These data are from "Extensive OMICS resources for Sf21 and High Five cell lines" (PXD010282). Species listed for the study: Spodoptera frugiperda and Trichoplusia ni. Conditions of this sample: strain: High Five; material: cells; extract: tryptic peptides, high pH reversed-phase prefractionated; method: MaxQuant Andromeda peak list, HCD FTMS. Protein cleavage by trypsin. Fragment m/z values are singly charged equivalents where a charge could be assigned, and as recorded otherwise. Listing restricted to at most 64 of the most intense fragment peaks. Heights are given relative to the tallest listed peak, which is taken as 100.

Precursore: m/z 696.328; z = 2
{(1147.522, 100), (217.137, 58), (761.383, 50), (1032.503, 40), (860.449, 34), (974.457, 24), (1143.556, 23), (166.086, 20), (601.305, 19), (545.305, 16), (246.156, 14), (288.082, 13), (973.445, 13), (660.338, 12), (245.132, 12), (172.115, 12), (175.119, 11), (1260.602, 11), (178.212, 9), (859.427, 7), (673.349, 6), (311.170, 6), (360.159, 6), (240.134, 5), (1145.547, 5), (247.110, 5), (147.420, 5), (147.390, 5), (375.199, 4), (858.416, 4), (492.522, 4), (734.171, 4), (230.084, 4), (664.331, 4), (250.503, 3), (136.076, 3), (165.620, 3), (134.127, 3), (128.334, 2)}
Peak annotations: 175.119 [y1 +R]; 246.156 [y2 +A]; 375.199 [y3 +E]; 545.305 [y5 +AV]; 660.338 [y6 +D]; 761.383 [y7 +T]; 860.449 [y8 +V]; 1032.503 [y10 +GD]; 1147.522 [y11 +D]; 1260.602 [y12 +L]; 245.132 [b2 +ML]; 360.159 [b3 +D]; 217.137 [a2]; 288.082 [int. DGD]
Ranked matches:
- MLDGDVTDAVEAR	0.99
Elemental formula: C56H94N16O23S
Calculated monoisotopic mass: 1390.6398 Da
Intensity explained: 66%
Bond coverage: 10 of 12
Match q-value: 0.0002